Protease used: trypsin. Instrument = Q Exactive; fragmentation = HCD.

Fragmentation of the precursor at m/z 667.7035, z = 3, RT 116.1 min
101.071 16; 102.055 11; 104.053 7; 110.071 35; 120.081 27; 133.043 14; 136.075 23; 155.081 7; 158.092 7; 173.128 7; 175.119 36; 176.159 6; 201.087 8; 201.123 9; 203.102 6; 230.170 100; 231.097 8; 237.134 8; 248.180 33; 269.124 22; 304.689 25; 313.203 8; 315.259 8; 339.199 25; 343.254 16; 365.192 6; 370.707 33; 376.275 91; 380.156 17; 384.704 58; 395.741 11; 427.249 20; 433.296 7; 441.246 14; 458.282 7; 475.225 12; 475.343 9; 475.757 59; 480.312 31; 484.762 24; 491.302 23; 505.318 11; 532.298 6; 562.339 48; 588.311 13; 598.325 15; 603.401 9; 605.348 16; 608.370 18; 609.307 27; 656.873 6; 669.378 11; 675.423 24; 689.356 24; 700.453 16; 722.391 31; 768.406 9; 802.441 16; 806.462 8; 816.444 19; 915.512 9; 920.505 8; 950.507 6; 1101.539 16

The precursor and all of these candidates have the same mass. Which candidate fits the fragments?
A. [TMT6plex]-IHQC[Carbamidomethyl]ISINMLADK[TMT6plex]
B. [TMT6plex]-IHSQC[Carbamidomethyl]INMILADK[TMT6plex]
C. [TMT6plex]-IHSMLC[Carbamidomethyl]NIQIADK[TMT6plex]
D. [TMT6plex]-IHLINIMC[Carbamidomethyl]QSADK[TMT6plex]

It's A: [TMT6plex]-IHQC[Carbamidomethyl]ISINMLADK[TMT6plex].

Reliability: firm, 99%
Annotation:
- 230.170: tag ion
- 376.275: y_1+
- 475.757: b_6-H2O++
- 384.704: b_4++
- 562.339: y_3+
- 110.071: immonium H
- 480.312: b_2+
- 304.689: b_3++
- 675.423: y_4+
- 484.762: b_6++
- 491.302: y_2+
- 608.370: b_3+
- 101.071: immonium Q
- 343.254: b_1+
- 598.325: b_8++
- 133.043: immonium C(cam)
- 441.246: b_5++
- 768.406: b_4+
- 201.123: internal IS
- 920.505: y_6+
- 806.462: y_5+
- 315.259: a_1+
- 173.128: internal IS-CO
- 104.053: immonium M
- 950.507: b_6-H2O+
- 532.298: b_7-H2O++